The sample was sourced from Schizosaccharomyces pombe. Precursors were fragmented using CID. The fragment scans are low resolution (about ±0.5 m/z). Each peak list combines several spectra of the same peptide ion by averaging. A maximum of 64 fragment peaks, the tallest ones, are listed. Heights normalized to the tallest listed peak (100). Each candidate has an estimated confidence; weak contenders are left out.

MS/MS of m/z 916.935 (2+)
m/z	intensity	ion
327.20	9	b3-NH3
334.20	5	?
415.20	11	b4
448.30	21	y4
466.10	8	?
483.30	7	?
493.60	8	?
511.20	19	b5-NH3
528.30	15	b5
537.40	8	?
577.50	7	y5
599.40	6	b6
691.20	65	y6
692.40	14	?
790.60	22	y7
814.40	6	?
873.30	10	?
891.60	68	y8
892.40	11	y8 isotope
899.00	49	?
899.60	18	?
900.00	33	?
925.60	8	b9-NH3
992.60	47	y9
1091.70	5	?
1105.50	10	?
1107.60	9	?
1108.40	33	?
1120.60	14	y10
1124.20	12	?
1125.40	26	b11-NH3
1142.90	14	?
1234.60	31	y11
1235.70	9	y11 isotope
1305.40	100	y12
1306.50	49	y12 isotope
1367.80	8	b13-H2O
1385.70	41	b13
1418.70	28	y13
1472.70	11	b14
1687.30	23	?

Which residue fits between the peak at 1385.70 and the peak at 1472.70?
The difference is 87.00, which corresponds to serine (S), residue mass 87.03.

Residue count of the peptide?
It contains 17 residues.

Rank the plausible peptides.
1) NDNAIANQTTVNESDVK: firm, 99%

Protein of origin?
Mitochondrial cox1 translation regulator ppr4 (ppr4, O14275), residues 47 to 63.

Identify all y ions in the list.
y4, y5, y6, y7, y8, y9, y10, y11, y12 and y13.